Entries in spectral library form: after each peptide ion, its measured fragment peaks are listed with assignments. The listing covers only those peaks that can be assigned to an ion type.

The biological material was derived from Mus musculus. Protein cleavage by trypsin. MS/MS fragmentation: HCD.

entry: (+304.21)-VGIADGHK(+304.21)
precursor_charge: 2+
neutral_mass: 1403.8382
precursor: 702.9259
x: [305.215,376.288,404.283,451.321,461.305,501.290,546.394,574.389,588.380,645.398,693.922,760.457,813.458,817.476,831.466,926.540,944.551,954.534,983.561,1001.571]
i: [232,184,569,524,250,59,121,341,182,1000,418,925,24,175,466,135,97,344,42,773]
label: ["intact tag","a1","b1","y1","b2","y7++","a3","b3","y2","y3","parent-H2O++","b5","y5-H2O","b6","y5","y6-H2O","y6","b7","y7-H2O","y7"]
Confidence: near certain